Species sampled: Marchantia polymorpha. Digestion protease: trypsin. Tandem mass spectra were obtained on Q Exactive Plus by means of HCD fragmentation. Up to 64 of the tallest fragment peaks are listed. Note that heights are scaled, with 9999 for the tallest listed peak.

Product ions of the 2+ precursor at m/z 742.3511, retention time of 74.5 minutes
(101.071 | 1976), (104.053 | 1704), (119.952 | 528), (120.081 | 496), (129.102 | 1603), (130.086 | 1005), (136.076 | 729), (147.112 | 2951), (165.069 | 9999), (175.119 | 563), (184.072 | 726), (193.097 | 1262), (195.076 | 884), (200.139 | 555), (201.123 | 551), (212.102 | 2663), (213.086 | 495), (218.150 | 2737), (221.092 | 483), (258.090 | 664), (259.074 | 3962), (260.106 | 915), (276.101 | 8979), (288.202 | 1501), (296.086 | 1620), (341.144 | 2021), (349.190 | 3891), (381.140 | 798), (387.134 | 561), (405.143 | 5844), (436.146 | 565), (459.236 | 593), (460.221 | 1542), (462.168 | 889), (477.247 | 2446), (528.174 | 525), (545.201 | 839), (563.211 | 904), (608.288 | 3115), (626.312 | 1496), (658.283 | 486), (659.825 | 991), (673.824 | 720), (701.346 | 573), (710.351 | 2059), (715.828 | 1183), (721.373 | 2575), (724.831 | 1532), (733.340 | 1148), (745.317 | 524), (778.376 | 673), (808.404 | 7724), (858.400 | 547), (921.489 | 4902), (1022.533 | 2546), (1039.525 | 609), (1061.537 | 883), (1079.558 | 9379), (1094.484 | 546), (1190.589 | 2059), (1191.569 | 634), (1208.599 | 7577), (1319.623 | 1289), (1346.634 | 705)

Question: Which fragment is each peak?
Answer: 147.112: y1 +K; 218.150: y2 +A; 349.190: y3 +M; 477.247: y4 +Q; 608.288: y5 +M; 721.373: y6 +L; 808.404: y7 +S; 921.489: y8 +L; 1022.533: y9 +T; 1079.558: y10 +G; 1208.599: y11 +E; 276.101: b2 +M[Oxidation]Q; 405.143: b3 +E; 462.168: b4 +G; 563.211: b5 +T; 129.102: y1-H2O; 130.086: y1-NH3; 200.139: y2-H2O; 201.123: y2-NH3; 459.236: y4-H2O; 460.221: y4-NH3; 1061.537: y10-H2O; 1190.589: y11-H2O; 1191.569: y11-NH3; 1319.623: y12-NH3; 659.825: y12-H2O++; 212.102: b2-CH4SO; 258.090: b2-H2O; 259.074: b2-NH3; 341.144: b3-CH4SO; 387.134: b3-H2O; 545.201: b5-H2O; 658.283: b6-H2O; 745.317: b7-H2O; 858.400: b8-H2O; 710.351: prec-CH4SO++; 733.340: prec-H2O++; 260.106: int(MQ); 101.071: Imm-Q; 104.053: Imm-M

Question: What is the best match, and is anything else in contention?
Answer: M[Oxidation]QEGTLSLMQMAK
Chance of being right: 99%
Alternatives: none in contention